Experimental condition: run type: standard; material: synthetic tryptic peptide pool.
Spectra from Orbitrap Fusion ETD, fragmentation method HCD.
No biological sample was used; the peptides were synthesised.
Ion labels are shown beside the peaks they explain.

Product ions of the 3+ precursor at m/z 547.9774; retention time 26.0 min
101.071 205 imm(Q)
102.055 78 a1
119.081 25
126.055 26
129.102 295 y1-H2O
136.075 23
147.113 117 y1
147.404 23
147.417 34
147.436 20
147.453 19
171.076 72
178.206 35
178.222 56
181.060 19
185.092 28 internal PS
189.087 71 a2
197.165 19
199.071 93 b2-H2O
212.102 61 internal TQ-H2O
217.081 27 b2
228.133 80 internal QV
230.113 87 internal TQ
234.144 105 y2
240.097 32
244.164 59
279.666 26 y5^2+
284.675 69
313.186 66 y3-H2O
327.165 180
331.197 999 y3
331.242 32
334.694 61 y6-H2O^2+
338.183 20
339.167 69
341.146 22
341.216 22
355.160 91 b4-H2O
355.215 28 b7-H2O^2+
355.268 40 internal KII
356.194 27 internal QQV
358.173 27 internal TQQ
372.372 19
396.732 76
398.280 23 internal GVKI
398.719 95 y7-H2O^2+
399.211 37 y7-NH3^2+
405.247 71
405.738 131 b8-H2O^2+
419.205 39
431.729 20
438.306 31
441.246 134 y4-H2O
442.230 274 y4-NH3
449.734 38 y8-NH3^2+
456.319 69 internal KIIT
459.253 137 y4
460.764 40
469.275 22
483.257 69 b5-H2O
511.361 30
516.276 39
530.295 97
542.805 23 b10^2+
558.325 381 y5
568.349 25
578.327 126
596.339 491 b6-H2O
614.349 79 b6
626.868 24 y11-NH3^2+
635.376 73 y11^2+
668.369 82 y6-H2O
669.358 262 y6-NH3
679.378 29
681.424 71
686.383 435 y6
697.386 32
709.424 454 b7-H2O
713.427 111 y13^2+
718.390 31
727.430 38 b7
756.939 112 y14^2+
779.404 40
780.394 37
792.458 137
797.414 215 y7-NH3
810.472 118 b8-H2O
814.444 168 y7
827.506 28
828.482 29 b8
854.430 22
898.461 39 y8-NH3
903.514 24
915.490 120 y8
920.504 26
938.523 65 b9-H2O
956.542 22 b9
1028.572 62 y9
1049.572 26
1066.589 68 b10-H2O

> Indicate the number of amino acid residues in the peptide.
It contains 15 residues.

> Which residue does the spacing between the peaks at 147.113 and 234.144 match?
Delta = 87.031; match: serine (S) (residue mass 87.032).

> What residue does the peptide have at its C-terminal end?
K, that is, lysine.

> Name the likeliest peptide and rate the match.
ESGVKIITQQVQPSK
Conf.: 0.99

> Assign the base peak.
The peak at m/z 331.197 is the ion y3, which here means the last 3 residues (PSK), charge 1+.

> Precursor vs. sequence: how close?
The error is +0.4 ppm relative to the theoretical m/z of 547.9772.

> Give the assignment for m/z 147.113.
The ion y1 gives the peak at m/z 147.113; it corresponds to the last residue (K), charge 1+.